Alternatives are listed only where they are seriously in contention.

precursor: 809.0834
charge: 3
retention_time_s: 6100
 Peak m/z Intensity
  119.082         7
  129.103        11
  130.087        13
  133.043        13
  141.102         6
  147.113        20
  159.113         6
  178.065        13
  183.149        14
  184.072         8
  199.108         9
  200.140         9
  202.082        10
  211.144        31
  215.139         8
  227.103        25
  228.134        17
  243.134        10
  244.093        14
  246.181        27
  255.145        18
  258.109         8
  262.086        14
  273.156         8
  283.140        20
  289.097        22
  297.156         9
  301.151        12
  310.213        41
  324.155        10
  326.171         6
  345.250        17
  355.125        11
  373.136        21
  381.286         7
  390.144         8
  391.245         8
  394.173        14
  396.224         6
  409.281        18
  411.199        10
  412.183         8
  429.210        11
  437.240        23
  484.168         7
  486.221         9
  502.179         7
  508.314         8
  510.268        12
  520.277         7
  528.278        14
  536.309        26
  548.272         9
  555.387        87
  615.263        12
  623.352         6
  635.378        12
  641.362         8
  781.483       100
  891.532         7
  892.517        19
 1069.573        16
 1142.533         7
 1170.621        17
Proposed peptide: GGSVQVLEDQELTC(cam)QPEPLVVK
P(correct): 0.99
Chemical formula: C104H173N27O37S; Calculated monoisotopic mass: 2424.2206 Da; Mass error: +3.2 ppm; Share of listed intensity explained: 86%; Backbone bonds with an ion: 13 of 21; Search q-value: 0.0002
Marked peaks:
129.103	y1-H2O
130.087	y1-NH3
133.043	imm(C(cam))
147.113	y1
183.149	internal PL-CO
184.072	b3-H2O
199.108	internal PE-CO
200.140	internal VQ-CO
202.082	b3
211.144	internal PL
215.139	internal LT
227.103	internal PE
228.134	internal VQ
243.134	internal LE
244.093	internal DQ
246.181	y2
258.109	internal QE
262.086	internal TC(cam)
273.156	a4
283.140	b4-H2O
289.097	internal C(cam)Q
301.151	b4
310.213	internal PLV
324.155	internal PEP
345.250	y3
355.125	internal EDQ-H2O
373.136	internal EDQ
390.144	internal TC(cam)Q
391.245	y7++
409.281	internal PLVV
411.199	b5-H2O
412.183	b5-NH3
429.210	b5
437.240	internal PEPL
486.221	internal LEDQ
502.179	internal EDQE
510.268	b6-H2O
528.278	b6
536.309	internal PEPLV
555.387	y5
623.352	b7-H2O
635.378	internal PEPLVV
641.362	b7
781.483	y7
891.532	y8-H2O
892.517	y8-NH3
1069.573	y9
1142.533	b11
1170.621	y10

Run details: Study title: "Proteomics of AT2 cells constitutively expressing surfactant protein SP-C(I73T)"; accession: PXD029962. Origin (species): Mus musculus. Experimental condition: strain: C57BL/6J; material: isolated lung alveolar type 2 cells; genotype: Sftpc I73T knock-in with Emc3 deletion in AT2 cells (I73T/CreERT;Emc3 flox/flox). Digestion of the proteins employed trypsin. Fragmentation by HCD; spectra measured on Q Exactive HF.